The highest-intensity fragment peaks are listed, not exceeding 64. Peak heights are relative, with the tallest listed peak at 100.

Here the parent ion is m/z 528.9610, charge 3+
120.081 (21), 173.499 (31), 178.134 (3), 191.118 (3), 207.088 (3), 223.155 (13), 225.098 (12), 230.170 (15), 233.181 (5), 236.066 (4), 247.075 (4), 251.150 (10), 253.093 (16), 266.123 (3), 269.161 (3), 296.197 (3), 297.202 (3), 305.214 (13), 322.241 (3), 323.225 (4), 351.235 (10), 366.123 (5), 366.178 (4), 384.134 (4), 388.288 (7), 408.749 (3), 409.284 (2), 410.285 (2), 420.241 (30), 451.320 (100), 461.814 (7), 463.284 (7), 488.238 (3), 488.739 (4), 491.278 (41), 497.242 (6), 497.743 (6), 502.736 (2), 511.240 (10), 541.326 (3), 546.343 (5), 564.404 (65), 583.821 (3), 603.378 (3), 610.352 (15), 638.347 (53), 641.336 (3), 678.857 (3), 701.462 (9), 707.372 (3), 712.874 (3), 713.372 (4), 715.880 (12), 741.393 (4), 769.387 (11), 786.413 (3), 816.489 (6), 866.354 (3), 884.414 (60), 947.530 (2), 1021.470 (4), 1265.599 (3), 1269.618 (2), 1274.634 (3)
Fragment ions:
451.320,y1
564.404,y2
701.462,y3
351.235,y3^2
816.489,y4
408.749,y4^2
947.530,y5
420.241,b1
491.278,b2
638.347,b3
769.387,b4
884.414,b5
1021.470,b6
511.240,b6^2
463.284,a2
610.352,a3
741.393,a4
223.155,internal-HL-28
225.098,internal-DH-28
247.075,internal-MD
251.150,internal-HL
253.093,internal-DH
366.178,internal-DHL
384.134,internal-MDH
120.081,imm. F
305.214,tag ion
Putative peptide: [TMTpro]-DAFMDHLK[TMTpro] (very strong, 99%)
Modifications: a TMTpro tag on the N-terminus and a TMTpro tag on K8
Elemental formula: C59[13C]14H115N13[15N]4O19S
Calculated mass: 1583.8627 Da
Cleavages seen: 7 of 7
Precursor neutral mass: 1583.861 Da
Order not shown by the fragments: none

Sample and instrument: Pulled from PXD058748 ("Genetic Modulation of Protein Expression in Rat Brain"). This sample is of Rattus norvegicus origin. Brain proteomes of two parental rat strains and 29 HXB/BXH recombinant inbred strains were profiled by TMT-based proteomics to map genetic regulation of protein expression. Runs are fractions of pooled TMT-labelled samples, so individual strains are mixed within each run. The protease here was trypsin. Instrument used: Orbitrap Fusion. Fragmentation used: HCD.